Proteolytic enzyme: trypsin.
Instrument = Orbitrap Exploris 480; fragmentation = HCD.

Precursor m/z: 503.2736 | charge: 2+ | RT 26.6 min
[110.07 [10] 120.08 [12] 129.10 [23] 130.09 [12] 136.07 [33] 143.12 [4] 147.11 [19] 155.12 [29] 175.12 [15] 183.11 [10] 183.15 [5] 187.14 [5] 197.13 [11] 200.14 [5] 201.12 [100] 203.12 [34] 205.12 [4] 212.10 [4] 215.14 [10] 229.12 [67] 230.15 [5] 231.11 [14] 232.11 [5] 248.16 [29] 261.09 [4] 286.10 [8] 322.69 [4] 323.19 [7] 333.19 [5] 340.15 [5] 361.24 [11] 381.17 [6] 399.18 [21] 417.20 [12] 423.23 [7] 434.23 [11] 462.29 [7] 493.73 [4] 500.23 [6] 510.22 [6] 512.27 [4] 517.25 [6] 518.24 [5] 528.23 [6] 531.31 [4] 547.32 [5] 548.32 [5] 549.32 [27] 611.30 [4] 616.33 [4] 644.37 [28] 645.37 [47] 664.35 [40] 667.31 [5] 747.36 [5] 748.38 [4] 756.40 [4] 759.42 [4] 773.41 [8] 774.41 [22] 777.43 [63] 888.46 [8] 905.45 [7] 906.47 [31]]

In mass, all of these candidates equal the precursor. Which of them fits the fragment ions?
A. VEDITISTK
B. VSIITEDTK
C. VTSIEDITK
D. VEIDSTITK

Select D (VEIDSTITK).

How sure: secure, 99%
Marked peaks: 147.11 (y1) | 248.16 (y2) | 361.24 (y3) | 462.29 (y4) | 549.32 (y5) | 664.35 (y6) | 777.43 (y7) | 906.47 (y8) | 229.12 (b2) | 129.10 (y1-H2O) | 130.09 (y1-NH3) | 230.15 (y2-H2O) | 531.31 (y5-H2O) | 759.42 (y7-H2O) | 888.46 (y8-H2O) | 201.12 (a2) | 187.14 (TI-CO internal) | 197.13 (TI-H2O internal) | 215.14 (TI internal) | 417.20 (IDST internal)
Likely interfering peptide: VMEPLTASR, charge 2, m/z 502.26; its peaks: 175.12 (y1) | 231.11 (b2) | 333.19 (y3) | 434.23 (y4) | 644.37 (y6) | 773.41 (y7)